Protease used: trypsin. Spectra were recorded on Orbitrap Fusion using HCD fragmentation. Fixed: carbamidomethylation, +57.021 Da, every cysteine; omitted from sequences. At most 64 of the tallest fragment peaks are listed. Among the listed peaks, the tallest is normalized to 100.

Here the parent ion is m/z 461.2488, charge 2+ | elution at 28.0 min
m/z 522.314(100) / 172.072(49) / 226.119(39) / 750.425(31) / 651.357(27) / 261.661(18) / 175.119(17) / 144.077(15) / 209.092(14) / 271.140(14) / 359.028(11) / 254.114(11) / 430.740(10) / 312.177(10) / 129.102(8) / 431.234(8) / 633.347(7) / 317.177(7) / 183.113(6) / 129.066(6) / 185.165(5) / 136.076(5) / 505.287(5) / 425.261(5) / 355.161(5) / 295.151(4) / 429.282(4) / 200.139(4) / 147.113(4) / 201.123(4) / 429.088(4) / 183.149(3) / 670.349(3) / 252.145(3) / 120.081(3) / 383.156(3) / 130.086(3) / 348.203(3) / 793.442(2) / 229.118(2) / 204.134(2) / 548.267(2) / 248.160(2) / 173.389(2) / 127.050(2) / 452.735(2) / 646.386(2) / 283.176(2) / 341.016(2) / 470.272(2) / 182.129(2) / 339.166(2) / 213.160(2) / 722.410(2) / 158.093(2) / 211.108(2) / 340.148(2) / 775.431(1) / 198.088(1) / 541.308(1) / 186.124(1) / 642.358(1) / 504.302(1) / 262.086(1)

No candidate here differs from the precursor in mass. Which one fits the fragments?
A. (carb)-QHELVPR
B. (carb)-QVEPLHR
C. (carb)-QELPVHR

Answer: B ((carb)-QVEPLHR). Ion matches (b and y): 3 for A, 9 for B and 4 for C.

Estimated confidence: probable, 85%
Interpreted peaks: a1 144.08 | y1-NH3 158.09 | b1 172.07 | y1 175.12 | int(VE-CO) 201.12 | int(VE-H2O) 211.11 | int(VE) 229.12 | b2-NH3 254.11 | y4(2+) 261.66 | b2 271.14 | y2-NH3 295.15 | y2 312.18 | y5-H2O(2+) 317.18 | int(PLH) 348.20 | b3-NH3 383.16 | y3 425.26 | parent-NH3(2+) 452.74 | y4-H2O 504.30 | y4-NH3 505.29 | y4 522.31 | y5-H2O 633.35 | y5 651.36 | y6 750.43